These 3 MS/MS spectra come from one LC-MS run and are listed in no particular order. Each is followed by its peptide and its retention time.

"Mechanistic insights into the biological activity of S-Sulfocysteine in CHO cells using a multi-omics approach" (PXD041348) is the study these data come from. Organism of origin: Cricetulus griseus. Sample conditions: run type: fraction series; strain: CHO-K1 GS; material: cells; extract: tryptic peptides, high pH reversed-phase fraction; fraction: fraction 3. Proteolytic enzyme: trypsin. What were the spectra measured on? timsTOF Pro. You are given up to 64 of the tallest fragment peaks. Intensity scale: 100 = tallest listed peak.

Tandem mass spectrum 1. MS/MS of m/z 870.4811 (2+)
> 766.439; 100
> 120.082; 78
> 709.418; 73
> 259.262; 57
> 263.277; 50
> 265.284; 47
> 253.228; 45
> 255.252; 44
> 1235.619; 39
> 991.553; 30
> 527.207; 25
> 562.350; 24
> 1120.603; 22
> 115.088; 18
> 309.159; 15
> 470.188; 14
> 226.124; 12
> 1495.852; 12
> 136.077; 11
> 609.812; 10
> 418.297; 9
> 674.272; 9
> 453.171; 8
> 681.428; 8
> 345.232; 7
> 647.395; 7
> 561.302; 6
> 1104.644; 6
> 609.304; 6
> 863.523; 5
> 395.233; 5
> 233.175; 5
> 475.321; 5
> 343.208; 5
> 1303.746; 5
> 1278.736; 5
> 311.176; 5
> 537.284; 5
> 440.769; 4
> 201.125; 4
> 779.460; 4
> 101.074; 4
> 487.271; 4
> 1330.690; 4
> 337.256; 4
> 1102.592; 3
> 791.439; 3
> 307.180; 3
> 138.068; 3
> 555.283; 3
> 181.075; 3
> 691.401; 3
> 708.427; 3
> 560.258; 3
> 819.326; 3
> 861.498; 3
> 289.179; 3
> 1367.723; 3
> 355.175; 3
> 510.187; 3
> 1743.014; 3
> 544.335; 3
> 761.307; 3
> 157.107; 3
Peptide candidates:
  (tmtpro)-IGSFGPQEDLLFL 99%
Assigned peaks:
imm F: 120.08
b1: 418.30
int(PQED): 470.19
b2: 475.32
b3-H2O: 544.34
b3: 562.35
a4: 681.43
b4-H2O: 691.40
b4: 709.42
b5: 766.44
b7: 991.55
b8-H2O: 1102.59
b9: 1235.62
b10-H2O: 1330.69
Recorded at 174.3 min

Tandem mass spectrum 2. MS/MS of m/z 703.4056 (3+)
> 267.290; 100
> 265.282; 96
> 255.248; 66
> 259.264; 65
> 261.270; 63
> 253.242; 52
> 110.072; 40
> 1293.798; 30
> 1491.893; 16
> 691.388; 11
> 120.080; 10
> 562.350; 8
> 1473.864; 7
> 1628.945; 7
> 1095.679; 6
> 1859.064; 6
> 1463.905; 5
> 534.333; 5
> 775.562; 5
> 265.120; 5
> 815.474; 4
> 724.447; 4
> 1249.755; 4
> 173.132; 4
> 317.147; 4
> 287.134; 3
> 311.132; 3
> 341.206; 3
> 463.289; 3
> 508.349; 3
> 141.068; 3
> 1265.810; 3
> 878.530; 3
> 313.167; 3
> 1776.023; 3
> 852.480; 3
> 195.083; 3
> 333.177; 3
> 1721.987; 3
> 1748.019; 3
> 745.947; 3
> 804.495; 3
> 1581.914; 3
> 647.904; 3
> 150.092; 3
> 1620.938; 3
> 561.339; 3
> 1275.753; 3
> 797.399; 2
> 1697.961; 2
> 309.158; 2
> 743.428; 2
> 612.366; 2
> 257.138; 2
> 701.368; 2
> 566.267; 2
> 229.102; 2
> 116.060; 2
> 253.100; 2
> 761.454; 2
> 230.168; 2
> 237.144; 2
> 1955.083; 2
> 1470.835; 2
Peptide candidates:
  (tmtpro)-TGVELGK(tmtpro)PTHFTVN 98%
Assigned peaks:
imm H: 110.07
imm F: 120.08
y5^2: 309.16
y3: 333.18
b2: 463.29
b3: 562.35
b4: 691.39
y7-H2O: 797.40
a7: 1265.81
b7: 1293.80
a9: 1463.91
b9-H2O: 1473.86
b9: 1491.89
b10: 1628.95
a11: 1748.02
b11: 1776.02
b12-H2O: 1859.06
Recorded at 96.6 min

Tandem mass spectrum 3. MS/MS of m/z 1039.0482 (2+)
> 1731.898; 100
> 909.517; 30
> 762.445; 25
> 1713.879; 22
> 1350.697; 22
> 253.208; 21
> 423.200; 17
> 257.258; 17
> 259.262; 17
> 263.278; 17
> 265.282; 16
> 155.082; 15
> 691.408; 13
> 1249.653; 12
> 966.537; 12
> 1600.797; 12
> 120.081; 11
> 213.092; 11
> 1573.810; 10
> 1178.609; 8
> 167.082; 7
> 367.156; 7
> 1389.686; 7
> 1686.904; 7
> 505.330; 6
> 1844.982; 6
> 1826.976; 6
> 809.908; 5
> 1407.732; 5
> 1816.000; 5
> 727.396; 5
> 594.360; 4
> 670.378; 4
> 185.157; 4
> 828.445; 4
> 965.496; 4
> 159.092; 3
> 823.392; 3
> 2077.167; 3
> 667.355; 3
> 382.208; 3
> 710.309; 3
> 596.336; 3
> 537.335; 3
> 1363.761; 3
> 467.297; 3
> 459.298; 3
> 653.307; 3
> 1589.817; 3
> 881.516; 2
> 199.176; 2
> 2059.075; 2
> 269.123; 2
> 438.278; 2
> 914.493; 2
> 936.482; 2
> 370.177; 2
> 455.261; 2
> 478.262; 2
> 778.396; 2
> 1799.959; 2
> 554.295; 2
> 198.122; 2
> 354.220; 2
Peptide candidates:
  (tmtpro)-SIWAFGPDATGPNILVD 99%
Assigned peaks:
imm F: 120.08
int(GP): 155.08
imm W: 159.09
int(GPN): 269.12
int(GPNI): 382.21
b2: 505.33
int(PNILV): 537.34
y6: 670.38
b3: 691.41
y7: 727.40
b4: 762.45
y8: 828.45
a5: 881.52
b5: 909.52
b6: 966.54
b8: 1178.61
b9: 1249.65
b10: 1350.70
b11: 1407.73
b13-H2O: 1600.80
b14-H2O: 1713.88
b14: 1731.90
b15-H2O: 1826.98
b15: 1844.98
Recorded at 170.8 min